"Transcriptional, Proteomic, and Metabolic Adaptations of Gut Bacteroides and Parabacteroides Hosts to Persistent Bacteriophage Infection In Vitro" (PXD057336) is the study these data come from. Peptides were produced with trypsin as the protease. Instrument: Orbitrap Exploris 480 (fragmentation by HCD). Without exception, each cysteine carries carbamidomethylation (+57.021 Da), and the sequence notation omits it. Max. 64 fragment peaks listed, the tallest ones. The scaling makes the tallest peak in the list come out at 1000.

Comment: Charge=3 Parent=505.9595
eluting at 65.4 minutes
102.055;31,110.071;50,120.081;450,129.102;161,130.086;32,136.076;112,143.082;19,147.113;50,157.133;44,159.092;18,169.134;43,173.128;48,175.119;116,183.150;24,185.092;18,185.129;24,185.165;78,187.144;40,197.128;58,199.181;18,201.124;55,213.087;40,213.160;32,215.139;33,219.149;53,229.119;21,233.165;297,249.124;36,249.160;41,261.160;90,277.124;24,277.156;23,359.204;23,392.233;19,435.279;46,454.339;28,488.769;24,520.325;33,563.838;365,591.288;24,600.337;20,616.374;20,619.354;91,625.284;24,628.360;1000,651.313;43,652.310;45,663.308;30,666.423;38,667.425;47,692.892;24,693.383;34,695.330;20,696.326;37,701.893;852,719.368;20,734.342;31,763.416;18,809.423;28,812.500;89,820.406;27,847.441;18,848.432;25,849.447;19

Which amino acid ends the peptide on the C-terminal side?
R = arginine.

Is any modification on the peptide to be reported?
Modifications to report: none.

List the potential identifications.
IFESARPVNITLR (confidence 99%)

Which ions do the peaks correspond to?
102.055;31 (immonium E),110.071;50 (none),120.081;450 (immonium F),129.102;161 (none),130.086;32 (none),136.076;112 (none),143.082;19 (none),147.113;50 (none),157.133;44 (none),159.092;18 (none),169.134;43 (int(PV-CO)),173.128;48 (none),175.119;116 (y1),183.150;24 (none),185.092;18 (none),185.129;24 (none),185.165;78 (none),187.144;40 (int(IT-CO)),197.128;58 (int(PV)),199.181;18 (none),201.124;55 (none),213.087;40 (none),213.160;32 (none),215.139;33 (int(IT)),219.149;53 (none),229.119;21 (none),233.165;297 (a2),249.124;36 (none),249.160;41 (none),261.160;90 (b2),277.124;24 (none),277.156;23 (none),359.204;23 (none),392.233;19 (none),435.279;46 (none),454.339;28 (none),488.769;24 (none),520.325;33 (y9(2+)),563.838;365 (y10(2+)),591.288;24 (none),600.337;20 (none),616.374;20 (y5),619.354;91 (y11-H2O(2+)),625.284;24 (none),628.360;1000 (y11(2+)),651.313;43 (none),652.310;45 (none),663.308;30 (none),666.423;38 (none),667.425;47 (none),692.892;24 (y12-H2O(2+)),693.383;34 (y12-NH3(2+)),695.330;20 (none),696.326;37 (none),701.893;852 (y12(2+)),719.368;20 (none),734.342;31 (none),763.416;18 (none),809.423;28 (none),812.500;89 (y7),820.406;27 (none),847.441;18 (none),848.432;25 (none),849.447;19 (none)

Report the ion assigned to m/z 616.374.
Ion: y5. m/z: 616.374. Corresponds to the last 5 residues (NITLR), charge 1+.